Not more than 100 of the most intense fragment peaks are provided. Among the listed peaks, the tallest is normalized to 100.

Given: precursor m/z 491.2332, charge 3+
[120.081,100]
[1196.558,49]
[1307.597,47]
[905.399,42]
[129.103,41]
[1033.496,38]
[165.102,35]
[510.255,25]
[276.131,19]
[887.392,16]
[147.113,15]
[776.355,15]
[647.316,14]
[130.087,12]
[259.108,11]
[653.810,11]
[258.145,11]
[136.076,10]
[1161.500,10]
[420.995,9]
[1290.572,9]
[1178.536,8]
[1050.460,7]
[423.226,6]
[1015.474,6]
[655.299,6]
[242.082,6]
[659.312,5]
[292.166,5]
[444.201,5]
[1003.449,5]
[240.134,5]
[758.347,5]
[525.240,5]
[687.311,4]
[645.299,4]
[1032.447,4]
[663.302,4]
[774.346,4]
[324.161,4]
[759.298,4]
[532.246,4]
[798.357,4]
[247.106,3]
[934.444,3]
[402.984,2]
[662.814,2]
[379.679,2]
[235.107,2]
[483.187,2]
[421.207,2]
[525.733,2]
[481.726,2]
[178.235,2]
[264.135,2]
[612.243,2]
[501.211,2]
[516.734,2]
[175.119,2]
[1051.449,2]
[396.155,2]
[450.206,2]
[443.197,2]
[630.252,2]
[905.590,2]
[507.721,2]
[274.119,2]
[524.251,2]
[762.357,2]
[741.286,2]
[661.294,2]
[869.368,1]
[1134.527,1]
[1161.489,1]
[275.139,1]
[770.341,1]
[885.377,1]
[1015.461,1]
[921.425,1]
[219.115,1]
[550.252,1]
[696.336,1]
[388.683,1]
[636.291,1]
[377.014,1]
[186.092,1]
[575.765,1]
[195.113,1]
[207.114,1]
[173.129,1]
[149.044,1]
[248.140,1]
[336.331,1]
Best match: FQYKEEHSFEK (prob. 0.99)
PTMs: none; Calculated monoisotopic mass: 1470.6779 Da; Share of listed intensity explained: 76%; Backbone bonds with an ion: 10 of 10; Neutral mass: 1470.678 Da
Assignments:
* 120.08 = imm(F)
* 1196.56 = b9
* 1307.60 = y10-NH3
* 905.40 = y7
* 129.10 = y1-H2O
* 1033.50 = y8
* 510.26 = y4
* 276.13 = b2
* 887.39 = y7-H2O
* 147.11 = y1
* 776.36 = y6
* 647.32 = y5
* 130.09 = y1-NH3
* 259.11 = b2-NH3
* 653.81 = y10-H2O²⁺
* 258.15 = y2-H2O
* 136.08 = imm(Y)
* 1178.54 = b9-H2O
* 423.23 = y3
* 1015.47 = y8-H2O
* 292.17 = internal YK
* 444.20 = y7-H2O²⁺
* 758.35 = y6-H2O
* 525.24 = b8²⁺
* 1032.45 = b8-NH3
* 663.30 = b10²⁺
* 324.16 = y5²⁺
* 662.81 = y10²⁺
* 379.68 = y6-H2O²⁺
* 235.11 = internal SF
* 483.19 = internal EEHS
* 421.21 = internal YKE
* 481.73 = b7²⁺
* 501.21 = internal EHSF
* 516.73 = b8-NH3²⁺
* 396.16 = internal EEH
* 550.25 = internal YKEE
* 696.34 = b5
* 388.68 = y6²⁺
* 207.11 = internal SF-CO
* 248.14 = a2

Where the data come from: Species in the dataset: Spodoptera frugiperda and Trichoplusia ni. Conditions of this sample: strain: High Five; material: cells; extract: tryptic peptides, high pH reversed-phase prefractionated; method: MaxQuant Andromeda peak list, HCD FTMS. Protein cleavage by trypsin. These are deconvoluted peaks, so an ion of higher charge, the precursor included, can appear at its 1+ m/z.